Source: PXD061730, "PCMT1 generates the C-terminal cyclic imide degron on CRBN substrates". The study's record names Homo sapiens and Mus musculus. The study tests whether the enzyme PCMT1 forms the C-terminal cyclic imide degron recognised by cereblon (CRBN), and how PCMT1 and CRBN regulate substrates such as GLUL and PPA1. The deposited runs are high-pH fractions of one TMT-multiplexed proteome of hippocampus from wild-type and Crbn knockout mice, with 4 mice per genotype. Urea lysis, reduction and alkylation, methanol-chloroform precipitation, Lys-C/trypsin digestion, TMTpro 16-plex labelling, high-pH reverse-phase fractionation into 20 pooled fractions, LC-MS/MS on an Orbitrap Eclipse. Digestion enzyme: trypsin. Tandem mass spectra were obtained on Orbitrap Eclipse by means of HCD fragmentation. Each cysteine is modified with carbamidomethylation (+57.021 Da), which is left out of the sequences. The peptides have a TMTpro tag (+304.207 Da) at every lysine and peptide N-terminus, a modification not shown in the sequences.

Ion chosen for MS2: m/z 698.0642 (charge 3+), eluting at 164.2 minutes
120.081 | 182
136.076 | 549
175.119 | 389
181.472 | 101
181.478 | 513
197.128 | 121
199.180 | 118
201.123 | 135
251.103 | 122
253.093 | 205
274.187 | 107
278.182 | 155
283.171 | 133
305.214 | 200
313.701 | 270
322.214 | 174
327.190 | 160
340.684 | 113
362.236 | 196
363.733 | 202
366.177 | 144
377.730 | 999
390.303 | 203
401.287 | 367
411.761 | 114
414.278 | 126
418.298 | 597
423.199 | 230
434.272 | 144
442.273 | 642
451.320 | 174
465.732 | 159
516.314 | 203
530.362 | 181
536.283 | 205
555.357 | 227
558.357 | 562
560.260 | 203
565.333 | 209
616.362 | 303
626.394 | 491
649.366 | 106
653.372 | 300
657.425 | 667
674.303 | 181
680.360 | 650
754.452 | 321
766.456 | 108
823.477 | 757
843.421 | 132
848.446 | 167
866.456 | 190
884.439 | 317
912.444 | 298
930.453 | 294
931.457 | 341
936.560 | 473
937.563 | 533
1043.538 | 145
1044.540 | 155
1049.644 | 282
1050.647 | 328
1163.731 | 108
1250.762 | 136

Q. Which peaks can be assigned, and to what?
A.
175.12  y1 +R
401.29  y3 +II
516.31  y4 +D
653.37  y5 +H
327.19  y5++
766.46  y6 +I
823.48  y7 +G
936.56  y8 +L
1049.64  y9 +L
418.30  b1 +I
565.33  b2 +M[Oxidation]
680.36  b3 +D
843.42  b4 +Y
930.45  b5 +S
1043.54  b6 +L
616.36  b3-CH4SO
866.46  b5-CH4SO
912.44  b5-H2O
390.30  a1
366.18  internal IHD
423.20  internal GIHD
136.08  imm. Y
305.21  cleaved tag
931.46  b5 13C
937.56  y8 13C
1044.54  b6 13C
1050.65  y9 13C

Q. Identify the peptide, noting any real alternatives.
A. IM[Oxidation]DYSLLLGIHDIIR
ID confidence: 99%

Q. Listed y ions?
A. y1, y3, y4, y5, y6, y7, y8 and y9.

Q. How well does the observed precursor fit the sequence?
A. The calculated m/z is 698.0647, so the error is -0.7 ppm.